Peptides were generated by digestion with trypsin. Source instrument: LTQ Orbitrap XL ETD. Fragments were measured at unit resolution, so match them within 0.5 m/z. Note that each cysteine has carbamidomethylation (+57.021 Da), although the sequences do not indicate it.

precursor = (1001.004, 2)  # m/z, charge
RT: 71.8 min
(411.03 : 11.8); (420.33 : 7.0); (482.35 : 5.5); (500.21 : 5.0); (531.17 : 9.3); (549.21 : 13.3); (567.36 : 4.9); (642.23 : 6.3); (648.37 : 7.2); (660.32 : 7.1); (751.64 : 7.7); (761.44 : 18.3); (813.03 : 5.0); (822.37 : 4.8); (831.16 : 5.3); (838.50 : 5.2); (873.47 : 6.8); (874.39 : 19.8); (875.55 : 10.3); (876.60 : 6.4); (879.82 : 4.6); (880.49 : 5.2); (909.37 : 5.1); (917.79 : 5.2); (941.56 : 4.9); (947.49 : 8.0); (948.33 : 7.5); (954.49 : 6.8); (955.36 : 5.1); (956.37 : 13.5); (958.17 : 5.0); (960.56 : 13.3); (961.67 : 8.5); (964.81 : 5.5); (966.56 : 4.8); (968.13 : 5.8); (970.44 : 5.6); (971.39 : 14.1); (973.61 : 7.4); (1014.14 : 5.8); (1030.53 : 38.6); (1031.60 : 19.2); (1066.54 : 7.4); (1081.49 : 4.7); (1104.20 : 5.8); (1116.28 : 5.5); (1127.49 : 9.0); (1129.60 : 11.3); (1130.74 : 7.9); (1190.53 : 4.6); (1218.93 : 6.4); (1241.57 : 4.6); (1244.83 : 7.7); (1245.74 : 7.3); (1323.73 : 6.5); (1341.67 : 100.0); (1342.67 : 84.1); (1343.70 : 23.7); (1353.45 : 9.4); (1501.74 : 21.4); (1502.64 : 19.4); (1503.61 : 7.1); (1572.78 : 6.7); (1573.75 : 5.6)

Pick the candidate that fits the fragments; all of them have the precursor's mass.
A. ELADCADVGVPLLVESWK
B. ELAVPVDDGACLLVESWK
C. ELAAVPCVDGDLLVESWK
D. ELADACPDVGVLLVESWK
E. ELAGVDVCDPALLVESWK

Result: D, ELADACPDVGVLLVESWK. Counting the matched b and y ions gives 13 for A, 8 for B, 9 for C, 19 for D and 8 for E.

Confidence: 0.99
Fragment assignments: 411.03 b4-H2O | 500.21 b5 | 531.17 y4-H2O | 549.21 y4 | 642.23 b6-H2O | 648.37 y5 | 660.32 b6 | 761.44 y6 | 874.39 y7 | 875.55 y7+i | 971.39 b9 | 973.61 y8 | 1030.53 y9 | 1031.60 y9+i | 1127.49 b11 | 1129.60 y10 | 1130.74 y10+i | 1323.73 y12-H2O | 1341.67 y12 | 1342.67 y12+i | 1501.74 y13 | 1502.64 y13+i | 1572.78 y14 | 1573.75 y14+i